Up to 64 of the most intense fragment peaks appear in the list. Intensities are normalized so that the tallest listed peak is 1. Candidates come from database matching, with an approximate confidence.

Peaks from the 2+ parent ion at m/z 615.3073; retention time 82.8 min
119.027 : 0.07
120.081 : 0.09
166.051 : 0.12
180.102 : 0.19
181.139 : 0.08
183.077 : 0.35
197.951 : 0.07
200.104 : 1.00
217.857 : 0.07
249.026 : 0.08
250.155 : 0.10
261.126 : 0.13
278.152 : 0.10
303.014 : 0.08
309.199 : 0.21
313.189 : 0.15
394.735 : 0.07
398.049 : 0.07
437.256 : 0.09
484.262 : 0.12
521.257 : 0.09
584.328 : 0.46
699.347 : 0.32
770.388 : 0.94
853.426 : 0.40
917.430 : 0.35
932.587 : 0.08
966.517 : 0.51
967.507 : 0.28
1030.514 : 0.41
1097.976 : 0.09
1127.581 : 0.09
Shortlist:
1. AQLM[Oxidation]ADFQAGR[Label:13C(6)] 99%
Modified residues: oxidation on M4 and a heavy SILAC label on R11 | Chemical formula: C45[13C]6H82N16O17S | Precursor mass error: +2.8 ppm | Bonds covered: 7 of 10 | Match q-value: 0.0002 | From protein: Plectin (PLEC, Q15149) | Species: Homo sapiens | Measured neutral mass: 1228.600 Da | Residues the ladder does not order: A1-Q2, A5-D6, A9-G10
What each peak is: {"120.081": "immonium F", "181.139": "y1", "183.077": "b2-NH3", "200.104": "b2", "261.126": "internal LM[Oxidation]", "309.199": "y3", "313.189": "b3", "437.256": "y4", "584.328": "y5", "770.388": "y7", "853.426": "y8-CH4SO", "917.430": "y8", "966.517": "y9-CH4SO", "1030.514": "y9"}

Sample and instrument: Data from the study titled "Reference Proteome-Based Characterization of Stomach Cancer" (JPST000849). Species of origin: Homo sapiens. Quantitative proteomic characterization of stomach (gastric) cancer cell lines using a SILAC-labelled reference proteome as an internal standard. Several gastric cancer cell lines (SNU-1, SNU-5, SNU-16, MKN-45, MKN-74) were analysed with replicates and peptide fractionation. Cleavage enzyme: trypsin. Acquired on Q Exactive with HCD.